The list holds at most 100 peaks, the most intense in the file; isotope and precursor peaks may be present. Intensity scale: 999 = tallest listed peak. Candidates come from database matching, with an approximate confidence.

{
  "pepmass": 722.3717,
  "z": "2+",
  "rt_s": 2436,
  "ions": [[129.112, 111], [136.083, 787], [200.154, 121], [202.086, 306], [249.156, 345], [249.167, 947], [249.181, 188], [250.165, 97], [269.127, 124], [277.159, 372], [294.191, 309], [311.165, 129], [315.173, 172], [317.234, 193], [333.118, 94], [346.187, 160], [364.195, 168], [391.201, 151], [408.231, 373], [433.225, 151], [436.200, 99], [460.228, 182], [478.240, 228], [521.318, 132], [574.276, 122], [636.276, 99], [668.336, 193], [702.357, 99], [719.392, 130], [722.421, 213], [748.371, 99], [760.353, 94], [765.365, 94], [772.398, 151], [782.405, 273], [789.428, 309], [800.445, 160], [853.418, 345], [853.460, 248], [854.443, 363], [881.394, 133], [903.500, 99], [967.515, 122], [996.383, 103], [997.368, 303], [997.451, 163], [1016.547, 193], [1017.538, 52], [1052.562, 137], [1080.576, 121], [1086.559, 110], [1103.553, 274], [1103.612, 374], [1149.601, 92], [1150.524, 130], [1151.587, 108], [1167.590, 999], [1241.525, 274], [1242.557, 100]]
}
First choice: YISNIANM[+15.9949]LNFK
Conf.: very high, 99%
Mods: oxidation on M8; Calculated monoisotopic mass: 1442.7228 Da; Cleavages seen: 9 of 11; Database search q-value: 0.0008; Residues the ladder does not order: Y1-I2, F11-K12
Annotation:
294.19  y2+
408.23  y3+
521.32  y4+
668.34  y5+
782.41  y6+
853.42  y7+
1080.58  y9+
1167.59  y10+
277.16  b2+
364.20  b3+
478.24  b4+
391.20  y3-NH3+
765.37  y6-NH3+
1103.61  y10-CH4SO+
1149.60  y10-H2O+
346.19  b3-H2O+
460.23  b4-H2O+
136.08  a1+
249.16  a2+
315.17  internal ISN

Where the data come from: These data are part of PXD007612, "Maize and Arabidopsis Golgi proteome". The study covers Arabidopsis thaliana and Zea mays. The digesting enzyme was trypsin. Instrument = TripleTOF 5600.